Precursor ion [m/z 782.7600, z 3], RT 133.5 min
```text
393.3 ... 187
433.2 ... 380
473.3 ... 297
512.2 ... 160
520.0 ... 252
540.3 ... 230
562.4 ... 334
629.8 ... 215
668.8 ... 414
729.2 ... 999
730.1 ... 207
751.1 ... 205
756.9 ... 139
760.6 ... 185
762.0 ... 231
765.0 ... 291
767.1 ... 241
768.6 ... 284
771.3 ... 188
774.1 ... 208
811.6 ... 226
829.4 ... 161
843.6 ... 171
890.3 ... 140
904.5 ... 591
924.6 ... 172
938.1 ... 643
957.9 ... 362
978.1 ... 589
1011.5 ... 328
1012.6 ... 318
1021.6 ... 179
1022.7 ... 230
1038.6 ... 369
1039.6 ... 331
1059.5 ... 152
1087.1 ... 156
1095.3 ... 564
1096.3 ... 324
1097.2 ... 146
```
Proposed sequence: [+229.1629]-YFPSSLSPVTPSESLPRPR
ID confidence: very likely, 90%
Runners-up: nothing close
Modified residues: a TMT 6/10/11-plex tag on the N-terminus | Calculated mass: 2345.2582 Da | Error: -0.0 ppm | Explained intensity: 29% | Bond coverage: 6 of 18 | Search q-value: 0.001 | Organism: Homo sapiens | Precursor neutral mass: 2345.258 Da | Residues whose order the peaks leave open: P3-S5, P8-T10, P11-R19
Interpreted peaks:
b1 393.3
a2 512.2
y9^2+ 520.0
b2 540.3
y12^2+ 668.8
y14^2+ 768.6
b13^2+ or b5 811.6
y17^2+ 904.5
b6 924.6
b7 1011.5
y9-NH3 1021.6
y9 1038.6

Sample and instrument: The sample was obtained from Homo sapiens. Sample details: run type: fraction series; strain: Jurkat; material: cells; health: T-cell acute lymphoblastic leukemia cell line; time: 4 hours; tmt channels: vehicle (DMSO) x3, ALV1 1 µM, ALV2 1 µM; fraction: 15. The sample was digested using trypsin. Fragment spectra were generated by CID and measured on Orbitrap Fusion Lumos. MS2 resolution: low (0.5 m/z tolerance).